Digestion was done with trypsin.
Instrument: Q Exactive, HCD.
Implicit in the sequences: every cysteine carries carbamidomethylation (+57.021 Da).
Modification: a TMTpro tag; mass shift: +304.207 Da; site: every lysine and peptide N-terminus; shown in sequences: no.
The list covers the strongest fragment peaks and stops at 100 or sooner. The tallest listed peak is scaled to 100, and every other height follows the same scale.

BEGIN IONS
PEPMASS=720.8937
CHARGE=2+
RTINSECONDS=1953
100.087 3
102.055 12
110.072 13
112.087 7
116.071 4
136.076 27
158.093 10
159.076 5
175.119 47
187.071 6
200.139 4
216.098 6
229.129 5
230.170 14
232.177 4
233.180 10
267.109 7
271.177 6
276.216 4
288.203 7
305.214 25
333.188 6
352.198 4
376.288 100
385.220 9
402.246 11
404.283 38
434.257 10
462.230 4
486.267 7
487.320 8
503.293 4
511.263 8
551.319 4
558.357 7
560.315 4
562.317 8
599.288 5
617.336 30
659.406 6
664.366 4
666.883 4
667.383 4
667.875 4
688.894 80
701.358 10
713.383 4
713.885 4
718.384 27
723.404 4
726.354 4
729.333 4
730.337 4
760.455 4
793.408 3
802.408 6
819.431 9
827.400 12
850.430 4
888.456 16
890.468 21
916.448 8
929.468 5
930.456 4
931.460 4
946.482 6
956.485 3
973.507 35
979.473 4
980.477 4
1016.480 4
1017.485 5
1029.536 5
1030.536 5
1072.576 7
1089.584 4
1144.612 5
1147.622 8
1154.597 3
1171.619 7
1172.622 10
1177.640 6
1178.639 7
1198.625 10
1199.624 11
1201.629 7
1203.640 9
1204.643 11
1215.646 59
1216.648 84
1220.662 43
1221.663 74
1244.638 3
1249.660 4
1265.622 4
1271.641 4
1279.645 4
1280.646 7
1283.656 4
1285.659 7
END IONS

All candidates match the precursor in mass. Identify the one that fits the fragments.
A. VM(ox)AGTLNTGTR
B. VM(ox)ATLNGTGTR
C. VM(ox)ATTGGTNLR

Select C (VM(ox)ATTGGTNLR). A count of matched b and y ions gives 6 for A, 8 for B and 12 for C.

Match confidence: secure, 99%
Explained peaks: y1 175.119, y2 288.203, y3 402.246, y4 503.293, y5 560.315, y6 617.336, y7 718.384, y8 819.431, y9 890.468, b1 404.283, b2 551.319, b4 723.404, y1-NH3 158.093, y2-NH3 271.177, y3-NH3 385.220, y4-NH3 486.267, y7-NH3 701.358, y8-NH3 802.408, y10-CH4SO 973.507, b2-CH4SO 487.320, b3-CH4SO 558.357, b4-CH4SO 659.406, b5-CH4SO 760.455, b9-CH4SO 1089.584, a1 376.288, prec-CH4SO++ 688.894, int. TGG 216.098, imm R-NH3 112.087, intact tag 305.214